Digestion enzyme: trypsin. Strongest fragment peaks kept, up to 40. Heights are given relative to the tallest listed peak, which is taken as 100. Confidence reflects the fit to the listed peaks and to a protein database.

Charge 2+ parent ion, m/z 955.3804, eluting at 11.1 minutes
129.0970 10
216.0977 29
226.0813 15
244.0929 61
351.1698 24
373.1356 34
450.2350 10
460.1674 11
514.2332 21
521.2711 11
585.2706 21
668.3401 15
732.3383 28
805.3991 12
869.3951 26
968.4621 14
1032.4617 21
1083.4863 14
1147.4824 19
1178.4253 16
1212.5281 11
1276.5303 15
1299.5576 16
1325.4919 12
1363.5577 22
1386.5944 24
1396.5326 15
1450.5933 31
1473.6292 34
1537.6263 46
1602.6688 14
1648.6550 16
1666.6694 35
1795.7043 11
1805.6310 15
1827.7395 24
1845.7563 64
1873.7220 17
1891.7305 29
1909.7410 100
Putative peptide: NEESSSEDYHFAYGM(ox)K
Reliability: 0.99
Mass error: -0.5 ppm | Explained intensity: 73% | Backbone bonds with an ion: 13 of 15 | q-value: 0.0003 | Neutral mass: 1908.746 Da | Residues the ladder does not order: G14-K16
Annotation:
m/z 216.0977: a2
m/z 226.0813: b2-H2O
m/z 244.0929: b2
m/z 351.1698: y3
m/z 373.1356: b3
m/z 450.2350: y4-CH4SO
m/z 460.1674: b4
m/z 514.2332: y4
m/z 521.2711: y5-CH4SO
m/z 585.2706: y5
m/z 668.3401: y6-CH4SO
m/z 732.3383: y6
m/z 805.3991: y7-CH4SO
m/z 869.3951: y7
m/z 968.4621: y8-CH4SO
m/z 1032.4617: y8
m/z 1083.4863: y9-CH4SO
m/z 1147.4824: y9
m/z 1178.4253: b10
m/z 1212.5281: y10-CH4SO
m/z 1276.5303: y10
m/z 1299.5576: y11-CH4SO
m/z 1325.4919: b11
m/z 1363.5577: y11
m/z 1386.5944: y12-CH4SO
m/z 1396.5326: b12
m/z 1450.5933: y12
m/z 1473.6292: y13-CH4SO
m/z 1537.6263: y13
m/z 1602.6688: y14-CH4SO
m/z 1648.6550: y14-H2O
m/z 1666.6694: y14
m/z 1795.7043: y15